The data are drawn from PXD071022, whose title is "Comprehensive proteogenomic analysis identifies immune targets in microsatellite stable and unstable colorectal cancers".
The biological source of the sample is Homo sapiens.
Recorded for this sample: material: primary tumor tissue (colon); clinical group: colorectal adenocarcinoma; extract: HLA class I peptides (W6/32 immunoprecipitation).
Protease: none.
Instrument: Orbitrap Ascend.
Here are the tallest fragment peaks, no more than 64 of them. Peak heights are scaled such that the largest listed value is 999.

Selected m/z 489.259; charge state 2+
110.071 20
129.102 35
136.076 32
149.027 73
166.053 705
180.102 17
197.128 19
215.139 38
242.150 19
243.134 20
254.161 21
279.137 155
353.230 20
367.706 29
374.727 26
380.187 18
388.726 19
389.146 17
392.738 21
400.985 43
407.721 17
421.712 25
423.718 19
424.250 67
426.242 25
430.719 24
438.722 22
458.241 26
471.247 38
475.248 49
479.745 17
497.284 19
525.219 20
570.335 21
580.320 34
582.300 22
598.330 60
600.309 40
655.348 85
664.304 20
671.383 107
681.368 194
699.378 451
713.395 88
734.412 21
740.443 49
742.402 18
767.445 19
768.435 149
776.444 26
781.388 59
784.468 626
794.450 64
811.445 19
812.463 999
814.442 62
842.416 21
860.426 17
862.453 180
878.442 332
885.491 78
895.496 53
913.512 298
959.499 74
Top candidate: VPRSGTTLM[+15.9949]
Confidence: firm, 99%
Chemical formula: C40H72N12O14S | Intensity explained: 68% | Cleavages seen: 7 of 8
Fragment annotation:
m/z 812.463: b8+
m/z 166.053: y1+
m/z 784.468: a8+
m/z 699.378: b7+
m/z 878.442: y8+
m/z 681.368: b7-H2O+
m/z 279.137: y2+
m/z 671.383: a7+
m/z 794.450: b8-H2O+
m/z 814.442: y8-CH4SO+
m/z 598.330: b6+
m/z 781.388: y7+
m/z 600.309: int(PRSGTT)
m/z 215.139: y2-CH4SO+
m/z 580.320: b6-H2O+
m/z 430.719: y8-H2O++
m/z 254.161: int(PR)
m/z 570.335: a6+
m/z 353.230: b3+
m/z 497.284: b5+
m/z 197.128: b2+
m/z 380.187: y3+
m/z 860.426: y8-H2O+